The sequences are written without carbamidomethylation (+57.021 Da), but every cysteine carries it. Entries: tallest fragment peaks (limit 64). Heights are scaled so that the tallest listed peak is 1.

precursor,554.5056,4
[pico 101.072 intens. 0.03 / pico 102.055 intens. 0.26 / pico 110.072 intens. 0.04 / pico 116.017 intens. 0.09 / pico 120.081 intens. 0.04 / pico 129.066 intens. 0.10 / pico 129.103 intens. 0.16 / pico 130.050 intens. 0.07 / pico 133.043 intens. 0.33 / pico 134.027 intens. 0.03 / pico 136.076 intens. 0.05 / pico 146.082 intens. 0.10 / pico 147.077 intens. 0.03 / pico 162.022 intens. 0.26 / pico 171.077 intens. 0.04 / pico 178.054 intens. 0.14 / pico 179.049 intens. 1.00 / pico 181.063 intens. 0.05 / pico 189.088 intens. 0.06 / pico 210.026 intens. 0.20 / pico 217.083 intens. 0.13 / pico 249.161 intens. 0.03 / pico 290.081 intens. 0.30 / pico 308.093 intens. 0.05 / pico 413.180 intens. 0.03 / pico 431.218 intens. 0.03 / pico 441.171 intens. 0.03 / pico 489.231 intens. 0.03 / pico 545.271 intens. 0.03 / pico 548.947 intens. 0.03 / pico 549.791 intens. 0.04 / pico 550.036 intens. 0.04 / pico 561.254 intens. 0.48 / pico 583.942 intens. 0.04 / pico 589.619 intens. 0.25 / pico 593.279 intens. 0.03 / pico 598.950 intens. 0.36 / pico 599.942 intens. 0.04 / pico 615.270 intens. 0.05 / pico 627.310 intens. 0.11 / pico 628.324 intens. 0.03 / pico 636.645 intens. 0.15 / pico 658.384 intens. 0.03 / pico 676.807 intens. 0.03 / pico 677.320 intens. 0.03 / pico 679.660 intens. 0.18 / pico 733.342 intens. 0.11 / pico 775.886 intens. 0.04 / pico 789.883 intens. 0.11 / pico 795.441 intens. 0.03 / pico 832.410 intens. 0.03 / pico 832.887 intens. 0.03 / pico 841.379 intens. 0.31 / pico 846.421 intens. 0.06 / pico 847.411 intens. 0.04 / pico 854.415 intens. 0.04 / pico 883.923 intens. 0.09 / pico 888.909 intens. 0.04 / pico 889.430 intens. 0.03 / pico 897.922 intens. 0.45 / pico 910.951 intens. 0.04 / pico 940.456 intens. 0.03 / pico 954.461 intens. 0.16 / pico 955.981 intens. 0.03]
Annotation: immonium E (102.055), immonium H (110.072), immonium C(cam) (133.043), y1+ (179.049), a2+ (189.088), b2+ (217.083), y2-H2O+ (290.081), y2+ (308.093), y7-H2O++ (413.180), b4+ (431.218), b14+++ (561.254), b15+++ (598.950), b16+++ (636.645), b6+ (658.384), b17+++ (679.660), b7+ (795.441), b14++ (841.379), b15-H2O++ (888.909), b15++ (897.922), b16++ (954.461)
Plausible peptides:
#1 TDLTKVHKECCHGDLLEC	0.90
PTMs: only the fixed ones
Error: +2.9 ppm
Backbone bonds with an ion: 8 of 17
Residues the ladder does not order: T1-D2, L3-T4, K5-V6, K8-D14

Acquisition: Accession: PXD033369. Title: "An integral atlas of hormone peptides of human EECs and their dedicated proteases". The sample under study is from Homo sapiens. Protease: none. MS/MS acquired on Orbitrap Exploris 480.